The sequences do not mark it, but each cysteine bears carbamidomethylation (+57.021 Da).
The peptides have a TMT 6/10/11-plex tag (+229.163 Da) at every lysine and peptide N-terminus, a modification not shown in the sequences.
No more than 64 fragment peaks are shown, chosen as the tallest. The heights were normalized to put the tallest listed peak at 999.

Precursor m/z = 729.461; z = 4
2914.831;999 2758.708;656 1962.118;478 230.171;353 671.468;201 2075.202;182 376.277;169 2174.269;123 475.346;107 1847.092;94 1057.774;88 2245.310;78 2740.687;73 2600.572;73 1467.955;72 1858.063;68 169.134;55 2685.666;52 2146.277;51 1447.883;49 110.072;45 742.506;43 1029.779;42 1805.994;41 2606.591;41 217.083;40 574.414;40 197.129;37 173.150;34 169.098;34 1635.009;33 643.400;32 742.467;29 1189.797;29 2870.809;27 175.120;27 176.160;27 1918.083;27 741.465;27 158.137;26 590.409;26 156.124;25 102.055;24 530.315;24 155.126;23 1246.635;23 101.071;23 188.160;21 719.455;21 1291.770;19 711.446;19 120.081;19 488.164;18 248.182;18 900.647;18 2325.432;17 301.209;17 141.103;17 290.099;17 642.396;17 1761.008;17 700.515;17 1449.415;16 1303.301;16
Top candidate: LKKPPTDEELKETIK [high]
Mods: only the fixed ones
Monoisotopic mass: 2913.8129 Da
Intensity explained: 38%
Bond coverage: 8 of 14
Taxon: Homo sapiens
Neutral mass: 2913.815 Da
Ions assigned: 102.055 E immonium | 230.171 cleaved tag | 376.277 y(1) | 590.409 y(3) | 700.515 b(2) | 719.455 y(4) | 1029.779 a(3) | 1057.774 b(3) | 1189.797 y(6) | 1447.883 y(8) | 1467.955 b(7) | 1761.008 y(11) | 1858.063 y(12) | 2325.432 b(12) | 2914.831 prec

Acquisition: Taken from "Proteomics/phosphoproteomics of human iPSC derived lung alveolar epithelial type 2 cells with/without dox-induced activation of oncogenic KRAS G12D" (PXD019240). The sample comes from Homo sapiens. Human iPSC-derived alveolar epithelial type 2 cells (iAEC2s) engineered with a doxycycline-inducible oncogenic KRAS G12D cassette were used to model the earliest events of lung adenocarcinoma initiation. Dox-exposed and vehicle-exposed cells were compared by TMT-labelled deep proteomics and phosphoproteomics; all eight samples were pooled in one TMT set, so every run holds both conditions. The digesting enzyme was trypsin. Note that the instrument was Q Exactive HF-X. Where isotope peaks gave a fragment's charge, it was converted to its singly charged m/z.